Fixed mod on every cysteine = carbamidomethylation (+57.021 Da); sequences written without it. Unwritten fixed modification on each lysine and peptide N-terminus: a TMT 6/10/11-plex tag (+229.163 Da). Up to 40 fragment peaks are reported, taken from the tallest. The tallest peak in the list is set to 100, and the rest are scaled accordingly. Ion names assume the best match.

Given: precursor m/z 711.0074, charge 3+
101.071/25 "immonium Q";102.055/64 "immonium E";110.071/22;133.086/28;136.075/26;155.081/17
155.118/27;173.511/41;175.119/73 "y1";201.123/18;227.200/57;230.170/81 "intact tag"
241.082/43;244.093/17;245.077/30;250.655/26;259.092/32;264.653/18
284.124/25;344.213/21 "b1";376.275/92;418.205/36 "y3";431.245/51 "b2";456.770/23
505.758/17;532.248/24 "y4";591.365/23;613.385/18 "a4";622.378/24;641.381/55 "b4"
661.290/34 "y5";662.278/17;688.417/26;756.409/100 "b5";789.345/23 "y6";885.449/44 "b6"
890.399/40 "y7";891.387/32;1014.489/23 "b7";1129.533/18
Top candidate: NSPLDEENLTQENQDR
Reliability: 99%
Could also be: -
Formula: C83[13C]4H140N25[15N]O36
Cleavages seen: 12 of 15
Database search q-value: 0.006
From protein: Alpha-1-antichymotrypsin (SERPINA3, P01011)
Protein positions: 26-41
Organism: Homo sapiens
Specificity: one end was not made by the enzyme

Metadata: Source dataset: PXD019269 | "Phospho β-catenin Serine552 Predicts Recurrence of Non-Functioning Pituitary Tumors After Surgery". Taxonomy: Homo sapiens. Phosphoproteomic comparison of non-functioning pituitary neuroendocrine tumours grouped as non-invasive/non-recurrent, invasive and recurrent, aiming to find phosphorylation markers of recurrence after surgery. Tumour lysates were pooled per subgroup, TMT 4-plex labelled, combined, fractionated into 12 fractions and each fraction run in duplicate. The protease here was trypsin. Run on LTQ Orbitrap, fragmented with HCD.